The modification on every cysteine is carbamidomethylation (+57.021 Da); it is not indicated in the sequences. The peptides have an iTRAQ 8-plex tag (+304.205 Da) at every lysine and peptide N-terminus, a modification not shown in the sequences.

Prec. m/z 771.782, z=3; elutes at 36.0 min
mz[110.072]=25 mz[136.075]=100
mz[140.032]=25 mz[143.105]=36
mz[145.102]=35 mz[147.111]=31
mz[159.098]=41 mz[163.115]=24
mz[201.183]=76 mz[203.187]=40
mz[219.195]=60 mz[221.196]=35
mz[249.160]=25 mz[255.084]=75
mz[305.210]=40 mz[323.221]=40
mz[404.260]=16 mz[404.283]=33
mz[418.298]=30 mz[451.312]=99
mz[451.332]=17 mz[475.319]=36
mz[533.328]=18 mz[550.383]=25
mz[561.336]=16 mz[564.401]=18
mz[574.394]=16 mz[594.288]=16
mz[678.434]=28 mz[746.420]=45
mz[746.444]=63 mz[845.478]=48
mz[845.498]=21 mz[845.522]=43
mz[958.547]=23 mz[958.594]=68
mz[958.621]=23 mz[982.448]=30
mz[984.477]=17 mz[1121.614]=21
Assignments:
| m/z | ion |
|---|---|
| 451.31 | y1 |
| 550.38 | y2 |
| 678.43 | y4 |
| 404.28 | b1 |
| 475.32 | b2 |
| 574.39 | b3 |
| 746.44 | b5 |
| 845.50 | b6 |
| 958.59 | b7 |
| 136.08 | Imm-Y |
Putative peptide: VAVGDVIYIEANSGAVK
Confidence: 0.99
Chemical formula: C90[13C]14H173N25[15N]2O31
Monoisotopic mass: 2312.3201 Da
Bonds covered: 9 of 16
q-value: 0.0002
Observed mass: 2312.324 Da
Residues the ladder does not order: G4-D5, Y8-S13, G14-A15

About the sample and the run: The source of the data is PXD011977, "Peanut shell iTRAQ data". Species: Arachis hypogaea. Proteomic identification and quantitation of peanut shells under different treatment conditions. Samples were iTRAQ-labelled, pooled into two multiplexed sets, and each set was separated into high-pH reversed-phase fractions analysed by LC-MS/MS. Sample conditions: run type: fraction series; material: shell; extract: high-pH reversed-phase peptide fraction; itraq channels: mixed treatment conditions. Cleaved with trypsin. Note that the instrument was TripleTOF 5600.